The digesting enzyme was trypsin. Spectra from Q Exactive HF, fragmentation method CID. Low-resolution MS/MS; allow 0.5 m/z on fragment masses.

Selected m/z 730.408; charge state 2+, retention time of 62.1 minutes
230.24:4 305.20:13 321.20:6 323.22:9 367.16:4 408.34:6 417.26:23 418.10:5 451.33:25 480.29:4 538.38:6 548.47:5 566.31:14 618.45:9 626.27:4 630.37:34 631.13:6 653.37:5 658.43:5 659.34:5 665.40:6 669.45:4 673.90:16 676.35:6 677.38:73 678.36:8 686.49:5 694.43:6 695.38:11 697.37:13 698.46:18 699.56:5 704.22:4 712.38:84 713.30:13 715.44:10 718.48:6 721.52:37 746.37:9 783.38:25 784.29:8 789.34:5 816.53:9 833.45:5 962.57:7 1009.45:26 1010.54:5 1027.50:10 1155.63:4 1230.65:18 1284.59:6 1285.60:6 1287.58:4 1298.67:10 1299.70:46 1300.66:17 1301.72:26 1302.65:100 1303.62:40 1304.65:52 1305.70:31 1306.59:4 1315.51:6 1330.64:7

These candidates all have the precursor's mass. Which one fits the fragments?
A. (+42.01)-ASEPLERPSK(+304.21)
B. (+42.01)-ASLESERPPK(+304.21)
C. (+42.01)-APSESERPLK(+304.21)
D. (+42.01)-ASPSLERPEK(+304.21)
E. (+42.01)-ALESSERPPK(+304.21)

Option D, (+42.01)-ASPSLERPEK(+304.21). Compare the matched b and y ions: 7 for A, 7 for B, 3 for C, 9 for D and 6 for E.

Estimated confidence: firm, 99%
Ions assigned:
mz,ion
367.16,b4-H2O
451.33,y1
480.29,b5-H2O
538.38,y6++
630.37,y8++
659.34,y3-H2O
673.90,y9++
677.38,y3
678.36,y3 iso1
721.52,parent-H2O++
783.38,b7
784.29,b7 iso1
816.53,y4-NH3
833.45,y4
962.57,y5
1009.45,b9
1010.54,b9 iso1